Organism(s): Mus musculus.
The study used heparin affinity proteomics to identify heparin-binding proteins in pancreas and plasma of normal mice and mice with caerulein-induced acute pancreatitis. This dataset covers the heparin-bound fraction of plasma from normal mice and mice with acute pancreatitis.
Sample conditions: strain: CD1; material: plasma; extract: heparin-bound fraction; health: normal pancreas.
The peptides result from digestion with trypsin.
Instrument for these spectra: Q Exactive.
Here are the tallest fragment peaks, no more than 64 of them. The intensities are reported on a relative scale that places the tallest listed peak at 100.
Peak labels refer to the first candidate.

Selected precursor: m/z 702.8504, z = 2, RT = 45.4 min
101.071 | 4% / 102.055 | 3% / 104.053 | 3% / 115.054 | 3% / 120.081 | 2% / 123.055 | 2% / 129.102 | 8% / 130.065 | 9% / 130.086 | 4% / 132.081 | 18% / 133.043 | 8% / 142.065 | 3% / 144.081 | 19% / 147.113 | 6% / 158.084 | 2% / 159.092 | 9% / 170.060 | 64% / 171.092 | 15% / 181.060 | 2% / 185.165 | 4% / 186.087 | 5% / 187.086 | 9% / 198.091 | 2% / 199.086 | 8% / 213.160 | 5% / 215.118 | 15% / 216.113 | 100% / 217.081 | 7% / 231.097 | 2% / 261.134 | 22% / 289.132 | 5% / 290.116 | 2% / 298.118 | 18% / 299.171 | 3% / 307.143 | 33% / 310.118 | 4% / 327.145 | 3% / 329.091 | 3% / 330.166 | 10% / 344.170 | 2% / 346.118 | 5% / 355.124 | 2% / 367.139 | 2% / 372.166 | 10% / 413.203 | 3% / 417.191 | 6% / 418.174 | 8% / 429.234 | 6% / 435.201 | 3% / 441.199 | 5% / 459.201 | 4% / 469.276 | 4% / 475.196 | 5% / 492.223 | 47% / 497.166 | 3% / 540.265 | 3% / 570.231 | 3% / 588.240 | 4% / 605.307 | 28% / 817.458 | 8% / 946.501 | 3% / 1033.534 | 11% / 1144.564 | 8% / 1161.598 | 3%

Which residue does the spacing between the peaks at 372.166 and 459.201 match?
The spacing comes out at 87.035. That corresponds to serine (S), residue mass 87.032.

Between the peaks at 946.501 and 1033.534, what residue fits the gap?
The distance between the peaks is 87.033, which fits the residue mass of serine (S), 87.032.

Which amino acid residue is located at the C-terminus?
Lysine, K.

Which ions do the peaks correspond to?
y1 147.113 | y2 307.143 | y3 435.201 | y4 492.223 | y5 605.307 | y7 817.458 | y8 946.501 | y9 1033.534 | y10 1161.598 | b2 372.166 | b3 459.201 | b4 588.240 | y1-H2O 129.102 | y1-NH3 130.086 | y2-H2O 289.132 | y2-NH3 290.116 | y3-H2O 417.191 | y3-NH3 418.174 | y4-NH3 475.196 | y10-NH3 1144.564 | b4-H2O 570.231 | a1 216.113 | a2 344.170 | internal IV-CO 185.165 | internal GQ 186.087 | internal IV 213.160 | internal SE 217.081 | internal IGQ 299.171 | internal SEI 330.166 | internal GQC(cam) 346.118 | internal SEIV 429.234 | imm. Q 101.071 | imm. E 102.055 | imm. C(cam) 133.043 | imm. W 159.092

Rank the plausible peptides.
(cam)-WQSEIVIGQC(cam)K
Estimated confidence: fairly confident, 90%

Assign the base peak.
Peak m/z 216.113 -> a1: the first residue (W), charge 1+, minus CO.

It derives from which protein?
Histidine-rich glycoprotein (Hrg, Q9ESB3), residues 94 to 104.

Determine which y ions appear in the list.
y1, y2, y3, y4, y5, y7, y8, y9 and y10.